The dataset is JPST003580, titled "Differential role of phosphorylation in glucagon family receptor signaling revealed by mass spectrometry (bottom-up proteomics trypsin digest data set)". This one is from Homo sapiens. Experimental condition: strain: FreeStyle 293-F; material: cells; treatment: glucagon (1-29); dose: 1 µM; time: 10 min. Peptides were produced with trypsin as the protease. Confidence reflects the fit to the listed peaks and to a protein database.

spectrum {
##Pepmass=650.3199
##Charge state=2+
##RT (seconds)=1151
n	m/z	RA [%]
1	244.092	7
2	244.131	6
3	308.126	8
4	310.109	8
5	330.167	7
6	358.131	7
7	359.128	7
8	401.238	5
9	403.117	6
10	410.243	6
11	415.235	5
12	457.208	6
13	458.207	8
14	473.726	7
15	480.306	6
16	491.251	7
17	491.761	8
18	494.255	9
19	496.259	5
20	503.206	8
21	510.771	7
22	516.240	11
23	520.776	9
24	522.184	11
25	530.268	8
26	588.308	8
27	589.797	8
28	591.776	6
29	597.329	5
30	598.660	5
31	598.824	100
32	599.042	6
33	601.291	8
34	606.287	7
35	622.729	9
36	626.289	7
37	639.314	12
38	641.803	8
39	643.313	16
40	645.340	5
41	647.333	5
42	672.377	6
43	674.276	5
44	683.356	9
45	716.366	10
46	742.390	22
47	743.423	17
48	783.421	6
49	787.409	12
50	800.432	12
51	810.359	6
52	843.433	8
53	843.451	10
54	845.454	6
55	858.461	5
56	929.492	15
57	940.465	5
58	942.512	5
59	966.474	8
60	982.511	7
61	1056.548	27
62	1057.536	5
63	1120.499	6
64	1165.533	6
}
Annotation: y9 1056.548, y6 742.390, y5 643.313, b6-H2O 639.314, y7 843.433, parent-NH3++ 641.803, y5-NH3 626.289, b2 244.092, b3 358.131, b4 457.208, y8 942.512
Sequences that fit: {"[Carbamidomethyl]-GENVTVENQPR": "65%", "GE[Carbamidomethyl]NVTVENQPR": "5%"}
Measured neutral mass: 1298.625 Da